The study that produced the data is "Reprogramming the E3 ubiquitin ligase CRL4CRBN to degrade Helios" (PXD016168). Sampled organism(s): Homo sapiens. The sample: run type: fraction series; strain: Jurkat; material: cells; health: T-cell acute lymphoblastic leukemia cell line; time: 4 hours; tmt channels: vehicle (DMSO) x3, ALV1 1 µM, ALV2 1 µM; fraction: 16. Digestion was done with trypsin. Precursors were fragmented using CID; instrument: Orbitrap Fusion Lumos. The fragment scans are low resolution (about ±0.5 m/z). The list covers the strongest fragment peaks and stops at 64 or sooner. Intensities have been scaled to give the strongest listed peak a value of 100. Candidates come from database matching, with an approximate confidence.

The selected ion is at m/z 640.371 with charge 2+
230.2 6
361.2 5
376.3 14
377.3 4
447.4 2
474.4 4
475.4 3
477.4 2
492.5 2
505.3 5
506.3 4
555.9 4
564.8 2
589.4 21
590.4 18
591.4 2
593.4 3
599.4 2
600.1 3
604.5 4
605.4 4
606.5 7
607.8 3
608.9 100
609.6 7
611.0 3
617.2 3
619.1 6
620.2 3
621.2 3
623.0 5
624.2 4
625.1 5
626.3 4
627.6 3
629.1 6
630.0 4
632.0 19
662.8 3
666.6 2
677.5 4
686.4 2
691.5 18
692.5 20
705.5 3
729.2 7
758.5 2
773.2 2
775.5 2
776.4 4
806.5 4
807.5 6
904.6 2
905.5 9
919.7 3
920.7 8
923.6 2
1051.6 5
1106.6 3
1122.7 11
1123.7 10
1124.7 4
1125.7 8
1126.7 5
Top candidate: [+229.1629]-MLDSVEK[+229.1629] (high)
Chemical formula: C50[13C]8H100N10[15N]2O17S
Share of listed intensity explained: 18%
Cleavages seen: 6 of 6
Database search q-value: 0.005
From protein: Nck-associated protein 1-like (NCKAP1L, P55160)
Protein positions: 524-530
Observed mass: 1278.727 Da
Peak labels:
361.2  b1
376.3  y1
377.3  y1 13C
474.4  b2
505.3  y2
589.4  b3
604.5  y3
691.5  y4
775.5  b5
806.5  y5
904.6  b6